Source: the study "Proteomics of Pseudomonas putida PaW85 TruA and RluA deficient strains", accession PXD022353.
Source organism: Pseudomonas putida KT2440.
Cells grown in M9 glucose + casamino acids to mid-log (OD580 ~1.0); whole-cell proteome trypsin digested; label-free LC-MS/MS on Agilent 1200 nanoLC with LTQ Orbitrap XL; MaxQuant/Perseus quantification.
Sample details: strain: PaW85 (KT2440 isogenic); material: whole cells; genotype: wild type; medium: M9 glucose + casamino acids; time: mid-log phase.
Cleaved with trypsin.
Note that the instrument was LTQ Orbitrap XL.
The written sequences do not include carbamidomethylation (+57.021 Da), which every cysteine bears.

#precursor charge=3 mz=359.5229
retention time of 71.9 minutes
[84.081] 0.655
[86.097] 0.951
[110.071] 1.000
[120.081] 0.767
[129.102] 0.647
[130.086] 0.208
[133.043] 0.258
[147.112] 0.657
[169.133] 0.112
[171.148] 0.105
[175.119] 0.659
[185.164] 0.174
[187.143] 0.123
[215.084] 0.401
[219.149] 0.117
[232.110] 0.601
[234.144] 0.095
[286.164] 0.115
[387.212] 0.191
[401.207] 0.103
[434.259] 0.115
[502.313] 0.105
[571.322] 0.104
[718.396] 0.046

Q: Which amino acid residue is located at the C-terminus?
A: Lysine, K.

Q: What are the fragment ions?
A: 147.112 is y1 +K, 234.144 is y2 +S, 434.259 is y4 +SL, 571.322 is y5 +H, 286.164 is y5²⁺, 718.396 is y6 +F, 129.102 is y1-H2O, 130.086 is y1-NH3, 133.043 is a1, 232.110 is a2, 84.081 is imm. K-NH3, 86.097 is imm. L/I, 110.071 is imm. H, 120.081 is imm. F

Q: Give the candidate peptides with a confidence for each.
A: CVVFHSLSK
How sure: 99%